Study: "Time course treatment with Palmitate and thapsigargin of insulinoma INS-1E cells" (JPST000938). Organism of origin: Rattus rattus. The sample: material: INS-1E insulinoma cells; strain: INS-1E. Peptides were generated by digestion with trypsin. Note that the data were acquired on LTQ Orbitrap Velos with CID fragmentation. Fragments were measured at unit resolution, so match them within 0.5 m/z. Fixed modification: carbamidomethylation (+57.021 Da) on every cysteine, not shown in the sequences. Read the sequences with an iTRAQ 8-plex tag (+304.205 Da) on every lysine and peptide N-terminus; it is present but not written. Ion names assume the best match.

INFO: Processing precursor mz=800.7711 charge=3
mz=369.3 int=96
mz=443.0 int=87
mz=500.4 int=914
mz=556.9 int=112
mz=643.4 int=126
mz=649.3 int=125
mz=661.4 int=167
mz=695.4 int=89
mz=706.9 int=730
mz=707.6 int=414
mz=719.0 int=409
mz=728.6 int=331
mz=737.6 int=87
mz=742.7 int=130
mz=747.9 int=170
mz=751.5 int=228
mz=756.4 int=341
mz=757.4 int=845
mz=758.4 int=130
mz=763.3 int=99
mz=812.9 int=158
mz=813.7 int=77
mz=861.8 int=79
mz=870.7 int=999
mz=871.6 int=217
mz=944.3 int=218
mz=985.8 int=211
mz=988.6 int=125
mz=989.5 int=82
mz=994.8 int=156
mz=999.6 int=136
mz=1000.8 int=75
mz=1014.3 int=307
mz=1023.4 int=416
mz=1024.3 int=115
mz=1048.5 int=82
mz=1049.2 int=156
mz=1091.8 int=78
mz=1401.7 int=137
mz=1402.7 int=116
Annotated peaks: 661.4 = y6; 988.6 = y9 +VID; 1401.7 = y13; 737.6 = b1 +K; 369.3 = b1²⁺; 443.0 = b2²⁺ +F; 999.6 = b3 +D; 500.4 = b3²⁺; 556.9 = b4²⁺ +L; 649.3 = b6²⁺ +GQ; 706.9 = b7²⁺ +D; 756.4 = b8²⁺ +V; 812.9 = b9²⁺ +I; 870.7 = b10²⁺ +D; 944.3 = b11²⁺ +F; 994.8 = b12²⁺ +T; 1023.4 = b13²⁺ +G; 1091.8 = b14²⁺ +H; 757.4 = b15³⁺ +S; 643.4 = y6-H2O; 861.8 = b10-H2O²⁺; 985.8 = b12-H2O²⁺; 1014.3 = b13-H2O²⁺; 747.9 = b8-H2O²⁺ or b8-NH3²⁺; 989.5 = y9 M+1; 1000.8 = b3 M+1; 1402.7 = y13 M+1
Candidate: KFDLGQDVIDFTGHSL
ID confidence: 99%
Calculated monoisotopic mass: 2399.2946 Da
Error: -1.3 ppm
Explained intensity: 74%
Neutral mass: 2399.291 Da
Cleavage: one end was not made by the enzyme
Order not shown by the fragments: G5-Q6